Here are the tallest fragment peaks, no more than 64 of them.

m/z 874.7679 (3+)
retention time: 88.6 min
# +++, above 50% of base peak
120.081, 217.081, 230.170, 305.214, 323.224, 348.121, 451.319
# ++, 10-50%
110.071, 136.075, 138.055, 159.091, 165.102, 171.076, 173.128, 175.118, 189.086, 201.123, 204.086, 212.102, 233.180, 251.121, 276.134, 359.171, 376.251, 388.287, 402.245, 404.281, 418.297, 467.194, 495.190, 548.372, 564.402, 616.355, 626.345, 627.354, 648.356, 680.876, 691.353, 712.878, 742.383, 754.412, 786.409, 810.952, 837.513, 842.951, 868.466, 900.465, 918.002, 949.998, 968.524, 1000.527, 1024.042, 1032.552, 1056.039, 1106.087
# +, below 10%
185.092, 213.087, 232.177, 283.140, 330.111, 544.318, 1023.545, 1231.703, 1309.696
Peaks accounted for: [(175.118, "y1 +R"), (402.245, "y3 +VQ"), (544.318, "y5 +AA"), (691.353, "y6 +M(+15.99)"), (648.356, "y9++ +GK(+304.21)D"), (712.878, "y10++ +E"), (786.409, "y11++ +F"), (842.951, "y12++ +L"), (900.465, "y13++ +D"), (949.998, "y14++ +V"), (1000.527, "y15++ +T"), (217.081, "b2 +TD"), (348.121, "b3 +M"), (495.190, "b4 +F"), (627.354, "y6-CH4SO"), (742.383, "y7-CH4SO"), (1231.703, "y9-CH4SO"), (616.355, "y9-CH4SO++"), (680.876, "y10-CH4SO++"), (754.412, "y11-CH4SO++"), (810.952, "y12-CH4SO++"), (868.466, "y13-CH4SO++"), (918.002, "y14-CH4SO++"), (968.524, "y15-CH4SO++"), (1056.039, "y16-NH3++"), (330.111, "b3-H2O"), (189.086, "a2"), (467.194, "a4"), (120.081, "imm F"), (305.214, "cleaved tag")]
Leading candidate: TDMFQTVDLFEGK(+304.21)DM(+15.99)AAVQR
Estimated confidence: confident, 99%
Alternatives: none
Molecular formula: C107[13C]7H181N27[15N]2O37S2
Theoretical neutral mass: 2621.2790 Da
Mass error: +1.1 ppm
Cleavages seen: 14 of 19
Protein match: Transgelin (TAGLN, Q01995)
Protein positions: 109-128
Precursor neutral mass: 2621.282 Da
Order taken from the database: T1-D2, G12-D14, V18-Q19

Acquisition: The sample under study is from Homo sapiens. Enzyme: trypsin. The instrument was Orbitrap Exploris 480, and the fragmentation method was HCD.